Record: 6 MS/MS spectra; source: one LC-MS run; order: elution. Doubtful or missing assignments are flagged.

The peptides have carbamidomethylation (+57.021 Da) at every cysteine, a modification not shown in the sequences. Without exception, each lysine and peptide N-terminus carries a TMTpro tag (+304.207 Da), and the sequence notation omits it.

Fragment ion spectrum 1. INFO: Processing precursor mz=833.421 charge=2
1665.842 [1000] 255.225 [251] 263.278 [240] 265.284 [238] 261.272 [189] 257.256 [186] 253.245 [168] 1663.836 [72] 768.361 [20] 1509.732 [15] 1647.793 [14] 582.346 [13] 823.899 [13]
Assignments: 1665.842 -> precursor, 768.361 -> b4
Interpretation: TSCDQSTMK - toss-up, 60%

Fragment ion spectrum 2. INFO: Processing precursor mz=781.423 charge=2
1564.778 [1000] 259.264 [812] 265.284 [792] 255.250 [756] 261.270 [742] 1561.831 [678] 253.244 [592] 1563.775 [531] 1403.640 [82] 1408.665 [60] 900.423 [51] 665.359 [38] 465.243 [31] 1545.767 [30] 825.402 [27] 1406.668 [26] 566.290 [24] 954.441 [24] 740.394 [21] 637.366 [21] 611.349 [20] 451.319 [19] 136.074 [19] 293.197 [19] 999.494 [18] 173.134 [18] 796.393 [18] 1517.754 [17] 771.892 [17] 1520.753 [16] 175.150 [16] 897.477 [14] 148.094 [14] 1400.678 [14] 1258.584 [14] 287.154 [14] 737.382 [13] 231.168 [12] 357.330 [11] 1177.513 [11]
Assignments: 1561.831 -> precursor, 665.359 -> b3, 637.366 -> a3, 451.319 -> y1, 897.477 -> y5
Interpretation: TMQESTEK - very likely, 90%
Calculated monoisotopic mass: 1560.8315 Da
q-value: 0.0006

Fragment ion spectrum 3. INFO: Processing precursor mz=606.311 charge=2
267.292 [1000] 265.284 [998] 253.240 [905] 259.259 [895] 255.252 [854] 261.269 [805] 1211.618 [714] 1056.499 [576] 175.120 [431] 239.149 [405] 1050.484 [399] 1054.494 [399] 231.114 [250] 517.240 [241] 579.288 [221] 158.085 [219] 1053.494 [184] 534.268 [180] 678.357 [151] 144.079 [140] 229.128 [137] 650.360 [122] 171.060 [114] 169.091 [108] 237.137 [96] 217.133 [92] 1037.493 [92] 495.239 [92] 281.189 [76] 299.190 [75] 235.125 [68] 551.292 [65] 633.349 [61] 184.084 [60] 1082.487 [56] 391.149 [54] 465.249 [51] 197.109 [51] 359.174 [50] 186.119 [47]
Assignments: 1211.618 -> precursor, 175.120 -> y1, 517.240 -> y4-NH3, 579.288 -> b2, 534.268 -> y4, 678.357 -> b3, 650.360 -> a3, 1037.493 -> b6, 551.292 -> a2, 465.249 -> b1
Interpretation: CNVPFDR - very likely, 90%
Calculated monoisotopic mass: 1210.6089 Da
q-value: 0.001

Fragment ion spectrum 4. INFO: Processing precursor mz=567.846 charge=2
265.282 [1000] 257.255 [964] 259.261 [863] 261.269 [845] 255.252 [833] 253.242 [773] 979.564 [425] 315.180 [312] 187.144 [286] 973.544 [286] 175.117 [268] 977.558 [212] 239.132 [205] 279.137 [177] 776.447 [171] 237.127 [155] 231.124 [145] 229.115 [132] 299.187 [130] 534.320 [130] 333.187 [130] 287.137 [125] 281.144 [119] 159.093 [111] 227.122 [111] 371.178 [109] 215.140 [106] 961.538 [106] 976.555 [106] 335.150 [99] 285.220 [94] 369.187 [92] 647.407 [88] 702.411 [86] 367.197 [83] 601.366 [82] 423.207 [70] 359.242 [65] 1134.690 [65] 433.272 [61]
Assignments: 175.117 -> y1, 776.447 -> b4, 534.320 -> b2, 647.407 -> b3, 702.411 -> y6, 601.366 -> y5, 359.242 -> y3, 433.272 -> b1
Interpretation: QTLEIAR - toss-up, 45%; else QTLELAR - toss-up, 45%

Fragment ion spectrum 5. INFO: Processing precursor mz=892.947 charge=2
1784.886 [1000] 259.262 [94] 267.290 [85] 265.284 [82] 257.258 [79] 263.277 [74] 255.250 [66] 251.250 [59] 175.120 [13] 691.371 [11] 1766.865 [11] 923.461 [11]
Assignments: 1784.886 -> precursor, 175.120 -> y1, 691.371 -> b3, 923.461 -> y9
Interpretation: EAWGNPSSSYVAGR - toss-up, 60%

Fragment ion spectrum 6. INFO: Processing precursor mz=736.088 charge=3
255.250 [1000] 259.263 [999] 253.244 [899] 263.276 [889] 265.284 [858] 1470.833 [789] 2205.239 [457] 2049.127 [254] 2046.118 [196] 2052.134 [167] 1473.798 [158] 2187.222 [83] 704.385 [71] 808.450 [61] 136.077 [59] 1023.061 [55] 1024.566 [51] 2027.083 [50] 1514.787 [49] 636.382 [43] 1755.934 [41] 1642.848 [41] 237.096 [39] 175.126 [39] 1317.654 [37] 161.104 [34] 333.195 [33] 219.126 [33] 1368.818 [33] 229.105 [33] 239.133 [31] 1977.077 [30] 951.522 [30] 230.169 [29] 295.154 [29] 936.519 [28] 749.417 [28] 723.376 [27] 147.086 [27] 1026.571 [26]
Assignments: 1755.934 -> b9, 1642.848 -> b8, 1368.818 -> y6, 936.519 -> y5
Interpretation: QEFEKQDELK - very likely, 90%
Calculated monoisotopic mass: 2205.2463 Da
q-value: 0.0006

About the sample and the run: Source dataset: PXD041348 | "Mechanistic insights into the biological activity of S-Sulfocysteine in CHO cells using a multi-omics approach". Sample from Cricetulus griseus. Conditions of this sample: run type: fraction series; strain: CHO-K1 GS; material: cells; extract: tryptic peptides, high pH reversed-phase fraction; fraction: fraction 2. Digestion protease: trypsin. Note that the instrument was timsTOF Pro.